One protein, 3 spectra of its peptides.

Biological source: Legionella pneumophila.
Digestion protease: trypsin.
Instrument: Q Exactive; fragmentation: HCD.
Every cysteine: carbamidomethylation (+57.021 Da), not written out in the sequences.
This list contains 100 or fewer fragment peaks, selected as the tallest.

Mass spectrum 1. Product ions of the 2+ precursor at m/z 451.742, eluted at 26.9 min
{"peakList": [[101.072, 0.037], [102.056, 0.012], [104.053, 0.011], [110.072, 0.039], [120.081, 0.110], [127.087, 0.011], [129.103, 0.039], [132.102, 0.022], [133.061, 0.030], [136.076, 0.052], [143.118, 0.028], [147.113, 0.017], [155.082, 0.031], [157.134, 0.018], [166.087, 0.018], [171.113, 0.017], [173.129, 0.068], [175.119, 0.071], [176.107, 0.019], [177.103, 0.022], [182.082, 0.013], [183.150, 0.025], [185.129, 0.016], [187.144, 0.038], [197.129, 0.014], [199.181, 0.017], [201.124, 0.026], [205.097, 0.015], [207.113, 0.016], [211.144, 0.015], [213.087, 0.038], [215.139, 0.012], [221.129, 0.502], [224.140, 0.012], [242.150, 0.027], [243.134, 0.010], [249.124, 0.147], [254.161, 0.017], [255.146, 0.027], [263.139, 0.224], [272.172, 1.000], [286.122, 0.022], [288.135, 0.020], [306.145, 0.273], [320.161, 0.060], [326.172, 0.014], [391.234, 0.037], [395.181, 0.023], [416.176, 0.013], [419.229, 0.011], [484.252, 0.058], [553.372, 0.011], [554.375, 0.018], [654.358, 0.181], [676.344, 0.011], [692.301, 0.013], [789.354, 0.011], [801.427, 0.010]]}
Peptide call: TFGLPDPR (98%)
Annotation: y_2 at 272.172, a_2 at 221.129, b_3 at 306.145, y_6 at 654.358, b_2 at 249.124, Imm-F at 120.081, y_1 at 175.119, y_4 at 484.252, int PD at 213.087, a_4 at 391.234, int GL-CO at 143.118, y_2-NH3 at 255.146, int LP-CO at 183.150, int FG-CO at 177.103, b_3-H2O at 288.135, int GL at 171.113, y_2-H2O at 254.161, int LP at 211.144, int FG at 205.097, int LPD at 326.172, b_4 at 419.229, y_7 at 801.427

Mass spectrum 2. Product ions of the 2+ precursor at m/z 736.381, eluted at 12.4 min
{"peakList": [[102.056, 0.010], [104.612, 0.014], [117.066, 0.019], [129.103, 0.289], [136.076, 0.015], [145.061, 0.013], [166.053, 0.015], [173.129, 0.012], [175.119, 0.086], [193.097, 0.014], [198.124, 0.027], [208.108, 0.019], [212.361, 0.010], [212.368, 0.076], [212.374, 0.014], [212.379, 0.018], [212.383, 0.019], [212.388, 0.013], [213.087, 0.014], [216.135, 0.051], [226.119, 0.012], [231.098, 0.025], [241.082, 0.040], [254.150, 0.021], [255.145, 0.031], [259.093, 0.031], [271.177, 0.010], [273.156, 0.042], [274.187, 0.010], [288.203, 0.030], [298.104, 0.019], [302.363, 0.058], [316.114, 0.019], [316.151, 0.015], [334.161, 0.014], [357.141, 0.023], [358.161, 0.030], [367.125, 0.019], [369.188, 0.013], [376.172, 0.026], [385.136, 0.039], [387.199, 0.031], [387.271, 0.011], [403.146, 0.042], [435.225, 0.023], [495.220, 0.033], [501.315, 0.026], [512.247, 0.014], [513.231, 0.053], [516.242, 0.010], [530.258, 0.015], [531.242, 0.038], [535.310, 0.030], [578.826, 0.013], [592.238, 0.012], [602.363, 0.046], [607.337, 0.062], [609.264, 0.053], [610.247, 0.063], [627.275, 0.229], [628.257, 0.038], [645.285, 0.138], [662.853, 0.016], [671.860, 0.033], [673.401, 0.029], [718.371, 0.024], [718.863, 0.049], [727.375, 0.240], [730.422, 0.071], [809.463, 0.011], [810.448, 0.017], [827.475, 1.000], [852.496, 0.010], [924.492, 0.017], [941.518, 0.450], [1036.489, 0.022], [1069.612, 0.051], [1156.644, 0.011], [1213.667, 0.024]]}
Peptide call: EEGSKNPGATNVLR (99%)
Annotation: y_8 at 827.475, y_9 at 941.518, precursor-H2O^2 at 727.375, b_6-H2O at 627.275, b_6 at 645.285, y_1 at 175.119, y_7 at 730.422, y_12^2 at 607.337, b_5-H2O at 513.231, y_10 at 1069.612, int SK at 216.135, y_5 at 602.363, b_4 at 403.146, int GSK at 273.156, b_2-H2O at 241.082, b_4-H2O at 385.136, b_5 at 531.242, b_6-NH3 at 628.257, y_13^2 at 671.860, int GSK-H2O at 255.145, b_2 at 259.093, int GSKN at 387.199, y_2 at 288.203, y_10^2 at 535.310, y_6 at 673.401, int SK-H2O at 198.124, y_4 at 501.315, a_2 at 231.098, y_12 at 1213.667, b_3-H2O at 298.104, int GS-CO at 117.066, b_3 at 316.114, y_8-NH3 at 810.448, y_9-NH3 at 924.492, y_13-H2O^2 at 662.853, y_11^2 at 578.826, int GS at 145.061, int PGA at 226.119, y_8-H2O at 809.463, y_3 at 387.271, y_11 at 1156.644, a_1 at 102.056, y_2-NH3 at 271.177

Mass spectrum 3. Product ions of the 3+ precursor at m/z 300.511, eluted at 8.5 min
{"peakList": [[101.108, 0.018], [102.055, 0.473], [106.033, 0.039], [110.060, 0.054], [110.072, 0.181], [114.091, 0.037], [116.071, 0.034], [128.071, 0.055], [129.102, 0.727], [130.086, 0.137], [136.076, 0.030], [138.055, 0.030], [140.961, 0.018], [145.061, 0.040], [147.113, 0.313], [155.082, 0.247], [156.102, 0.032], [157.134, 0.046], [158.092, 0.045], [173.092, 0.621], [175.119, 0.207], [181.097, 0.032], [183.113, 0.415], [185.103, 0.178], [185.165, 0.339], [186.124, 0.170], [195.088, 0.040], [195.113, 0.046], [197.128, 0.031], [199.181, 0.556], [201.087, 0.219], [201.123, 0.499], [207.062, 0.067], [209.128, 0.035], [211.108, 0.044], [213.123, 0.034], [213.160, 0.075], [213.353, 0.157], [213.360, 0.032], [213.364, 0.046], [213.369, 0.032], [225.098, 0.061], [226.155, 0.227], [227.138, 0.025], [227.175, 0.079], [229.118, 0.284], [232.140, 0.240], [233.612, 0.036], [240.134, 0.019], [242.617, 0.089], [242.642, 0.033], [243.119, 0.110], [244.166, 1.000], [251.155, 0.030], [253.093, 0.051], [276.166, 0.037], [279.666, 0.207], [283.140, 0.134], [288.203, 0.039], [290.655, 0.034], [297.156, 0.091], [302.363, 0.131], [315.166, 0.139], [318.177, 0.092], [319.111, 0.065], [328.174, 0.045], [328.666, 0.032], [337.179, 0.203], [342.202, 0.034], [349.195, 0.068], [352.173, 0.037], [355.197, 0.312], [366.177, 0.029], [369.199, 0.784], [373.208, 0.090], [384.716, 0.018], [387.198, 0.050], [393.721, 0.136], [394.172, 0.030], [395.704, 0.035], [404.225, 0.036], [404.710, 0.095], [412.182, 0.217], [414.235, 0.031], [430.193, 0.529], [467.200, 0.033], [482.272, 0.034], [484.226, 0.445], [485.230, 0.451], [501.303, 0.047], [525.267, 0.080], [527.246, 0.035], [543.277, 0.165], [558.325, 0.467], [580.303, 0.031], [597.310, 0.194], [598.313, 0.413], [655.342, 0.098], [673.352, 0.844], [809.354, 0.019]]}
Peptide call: LIDGKEPK (99%)
Annotation: y_2 at 244.166, y_6 at 673.352, y_1-H2O at 129.102, a_2 at 199.181, int DGKE at 430.193, Imm-E at 102.055, y_5 at 558.325, y_1 at 147.113, y_3-H2O at 355.197, y_2-H2O at 226.155, y_5^2 at 279.666, y_6^2 at 337.179, int GKE at 315.166, y_1-NH3 at 130.086, y_7^2 at 393.721, y_6-H2O at 655.342, int GKE-H2O at 297.156, y_3 at 373.208, b_2 at 227.175, y_4 at 501.303, y_6-H2O^2 at 328.174, b_3 at 342.202, y_4-NH3^2 at 242.642, y_6-NH3^2 at 328.666, int IDGK at 414.235, y_4^2 at 251.155, y_2-NH3 at 227.138, Imm-K at 101.108, y_7-H2O^2 at 384.716

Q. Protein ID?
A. Glycerol-3-phosphate acyltransferase (plsY, Q5ZT09).

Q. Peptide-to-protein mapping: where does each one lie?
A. TFGLPDPR (26-33), EEGSKNPGATNVLR (34-47), LIDGKEPK (185-192).

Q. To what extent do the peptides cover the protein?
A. Coverage = 30/277 residues = 11%.